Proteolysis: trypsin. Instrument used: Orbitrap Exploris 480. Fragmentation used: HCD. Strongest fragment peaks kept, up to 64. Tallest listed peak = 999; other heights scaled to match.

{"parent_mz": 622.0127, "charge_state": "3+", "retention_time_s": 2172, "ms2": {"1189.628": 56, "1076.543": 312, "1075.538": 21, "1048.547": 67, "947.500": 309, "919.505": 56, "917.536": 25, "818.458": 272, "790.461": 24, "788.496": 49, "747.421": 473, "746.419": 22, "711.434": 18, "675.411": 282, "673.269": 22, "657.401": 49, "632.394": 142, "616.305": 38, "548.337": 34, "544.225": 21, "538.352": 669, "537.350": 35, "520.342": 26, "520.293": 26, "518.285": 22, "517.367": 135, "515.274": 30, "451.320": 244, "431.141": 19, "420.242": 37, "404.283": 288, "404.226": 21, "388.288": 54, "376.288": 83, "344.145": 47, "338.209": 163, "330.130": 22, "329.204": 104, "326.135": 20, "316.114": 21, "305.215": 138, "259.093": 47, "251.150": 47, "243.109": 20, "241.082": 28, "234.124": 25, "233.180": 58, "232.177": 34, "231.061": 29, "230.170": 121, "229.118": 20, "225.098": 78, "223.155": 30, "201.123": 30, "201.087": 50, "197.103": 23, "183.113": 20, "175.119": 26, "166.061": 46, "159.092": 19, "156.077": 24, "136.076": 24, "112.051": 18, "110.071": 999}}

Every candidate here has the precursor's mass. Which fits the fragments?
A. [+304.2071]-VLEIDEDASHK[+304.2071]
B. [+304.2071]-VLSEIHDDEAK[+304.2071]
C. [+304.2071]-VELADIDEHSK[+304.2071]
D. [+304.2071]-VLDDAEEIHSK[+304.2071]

Candidate D: [+304.2071]-VLDDAEEIHSK[+304.2071]. A count of matched b and y ions gives 6 for A, 3 for B, 6 for C and 14 for D.

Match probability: 0.99
Assigned peaks: {"imm. H": 110.071, "y2": 538.352, "b4": 747.421, "b7": 1076.543, "b6": 947.500, "b1": 404.283, "y3": 675.411, "b5": 818.458, "y1": 451.320, "y3^2": 338.209, "b3": 632.394, "whole tag": 305.215, "b2": 517.367, "y3-H2O^2": 329.204, "a1": 376.288, "HS internal": 225.098, "a7": 1048.547, "b8": 1189.628, "a6": 919.505, "AE internal": 201.087, "y4": 788.496, "y3-H2O": 657.401, "LDD internal": 344.145, "IH internal": 251.150, "EE internal": 259.093, "IH-CO internal": 223.155, "LD-CO internal": 201.123, "DD internal": 231.061, "EE-H2O internal": 241.082, "y2-H2O": 520.342, "y5": 917.536, "a5": 790.461, "HS-CO internal": 197.103, "AEE internal": 330.130, "DAE internal": 316.114, "LD internal": 229.118, "DDAE internal": 431.141}